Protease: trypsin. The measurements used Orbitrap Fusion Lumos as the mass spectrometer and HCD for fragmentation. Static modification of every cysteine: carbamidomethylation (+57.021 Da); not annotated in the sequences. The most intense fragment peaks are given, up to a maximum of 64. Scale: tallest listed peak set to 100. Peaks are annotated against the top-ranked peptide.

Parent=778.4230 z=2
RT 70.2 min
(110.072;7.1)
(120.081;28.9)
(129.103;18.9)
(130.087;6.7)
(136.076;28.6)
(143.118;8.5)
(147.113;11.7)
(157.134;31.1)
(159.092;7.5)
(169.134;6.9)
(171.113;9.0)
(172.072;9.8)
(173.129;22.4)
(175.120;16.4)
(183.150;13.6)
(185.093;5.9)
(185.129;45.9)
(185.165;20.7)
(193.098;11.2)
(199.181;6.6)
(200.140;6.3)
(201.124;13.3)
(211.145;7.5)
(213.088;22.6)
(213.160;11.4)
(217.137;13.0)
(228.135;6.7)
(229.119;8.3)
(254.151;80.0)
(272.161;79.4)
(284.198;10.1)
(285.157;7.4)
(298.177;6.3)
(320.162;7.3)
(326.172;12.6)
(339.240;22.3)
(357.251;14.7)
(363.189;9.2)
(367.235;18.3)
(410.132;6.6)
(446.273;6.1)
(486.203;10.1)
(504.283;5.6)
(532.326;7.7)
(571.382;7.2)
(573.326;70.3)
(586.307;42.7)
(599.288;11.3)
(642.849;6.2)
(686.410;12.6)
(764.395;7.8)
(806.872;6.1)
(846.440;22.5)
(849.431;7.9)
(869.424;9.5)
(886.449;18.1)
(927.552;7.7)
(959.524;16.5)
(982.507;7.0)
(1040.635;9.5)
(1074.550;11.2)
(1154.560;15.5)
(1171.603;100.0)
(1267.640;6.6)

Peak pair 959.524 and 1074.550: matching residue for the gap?
Taking the difference yields 115.026, in agreement with aspartate (D), residue mass 115.027.

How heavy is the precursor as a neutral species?
Using (m/z − 1.00728) × 2, the mass is 1554.831 Da.

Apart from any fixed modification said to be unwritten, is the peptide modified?
Negative.

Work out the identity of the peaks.
y1 147.113, y3 363.189, y5 573.326, y6 686.410, y7 846.440, y8 959.524, y9 1074.550, y10 1171.603, y10^2 586.307, y11^2 642.849, b2 185.129, b3 272.161, y1-18 129.103, y1-17 130.087, b3-18 254.151, b4-18 367.235, a2 157.134, internal SL-28 173.129, internal LP-28 183.150, internal PD-28 185.093, internal SL 201.124, internal LP 211.145, internal PD 213.088, internal DI 229.119, internal SLP 298.177, internal LPD 326.172, internal PDIC 486.203, internal PDICL 599.288

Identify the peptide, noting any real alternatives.
1) LASLPDICLPLSEK: 0.99